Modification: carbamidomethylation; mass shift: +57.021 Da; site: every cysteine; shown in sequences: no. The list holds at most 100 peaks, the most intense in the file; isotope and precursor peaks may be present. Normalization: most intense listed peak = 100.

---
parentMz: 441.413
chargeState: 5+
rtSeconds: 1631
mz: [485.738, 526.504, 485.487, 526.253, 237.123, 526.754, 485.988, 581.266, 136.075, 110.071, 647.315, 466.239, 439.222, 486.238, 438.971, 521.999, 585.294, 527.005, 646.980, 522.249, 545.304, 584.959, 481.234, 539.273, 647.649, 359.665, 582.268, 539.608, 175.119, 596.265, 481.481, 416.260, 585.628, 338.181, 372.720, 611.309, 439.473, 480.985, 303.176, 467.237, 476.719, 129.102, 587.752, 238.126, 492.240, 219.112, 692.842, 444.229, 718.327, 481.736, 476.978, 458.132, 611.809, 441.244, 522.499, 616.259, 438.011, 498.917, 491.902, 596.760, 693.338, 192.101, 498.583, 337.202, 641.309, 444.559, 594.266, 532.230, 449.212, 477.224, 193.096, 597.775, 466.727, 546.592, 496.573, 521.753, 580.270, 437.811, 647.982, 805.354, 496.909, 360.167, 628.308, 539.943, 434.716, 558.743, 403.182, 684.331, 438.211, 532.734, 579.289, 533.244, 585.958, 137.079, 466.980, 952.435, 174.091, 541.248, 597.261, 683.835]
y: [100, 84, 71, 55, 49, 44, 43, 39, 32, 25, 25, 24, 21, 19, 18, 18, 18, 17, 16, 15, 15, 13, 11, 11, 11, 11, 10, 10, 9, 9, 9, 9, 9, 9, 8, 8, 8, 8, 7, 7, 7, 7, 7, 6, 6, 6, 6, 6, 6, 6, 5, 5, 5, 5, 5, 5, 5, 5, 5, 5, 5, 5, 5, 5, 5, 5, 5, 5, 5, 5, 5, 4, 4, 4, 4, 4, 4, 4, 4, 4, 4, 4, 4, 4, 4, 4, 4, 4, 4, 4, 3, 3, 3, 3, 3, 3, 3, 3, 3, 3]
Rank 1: TYGEHKRHLEFSHDQYR (99%)
Mods: none | Monoisotopic mass: 2202.0355 Da | Explained intensity: 34% | Backbone bonds with an ion: 12 of 16 | Measured neutral mass: 2202.029 Da
Ion assignments: 110.07 -> H immonium; 136.08 -> Y immonium; 137.08 -> Y immonium M+1; 175.12 -> y(1); 237.12 -> a(2); 238.13 -> a(2) M+1; 338.18 -> y(2); 359.67 -> y(5)^2; 360.17 -> y(5)^2 M+1; 403.18 -> y(6)^2; 437.81 -> prec-H2O^5; 438.01 -> prec-NH3^5; 438.21 -> prec-NH3^5 M+1; 449.21 -> y(3)-NH3; 466.24 -> y(3); 476.72 -> y(7)^2; 477.22 -> y(7)^2 M+1; 496.57 -> y(11)^3; 496.91 -> y(11)^3 M+1; 532.23 -> y(8)-H2O^2; 532.73 -> y(8)-H2O^2 M+1; 539.27 -> y(12)^3; 539.61 -> y(12)^3 M+1; 539.94 -> y(12)^3 M+2; 581.27 -> y(4); 582.27 -> y(4) M+1; 584.96 -> y(13)^3; 585.29 -> y(13)^3 M+1; 585.63 -> y(13)^3 M+2; 585.96 -> y(13)^3 M+3; 597.78 -> y(9)^2; 646.98 -> y(15)^3; 647.32 -> y(15)^3 M+1; 647.65 -> y(15)^3 M+2; 647.98 -> y(15)^3 M+3; 718.33 -> y(5); 805.35 -> y(6); 952.44 -> y(7)

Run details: The sample material stems from Homo sapiens. The protease here was trypsin. Fragmentation was done with HCD.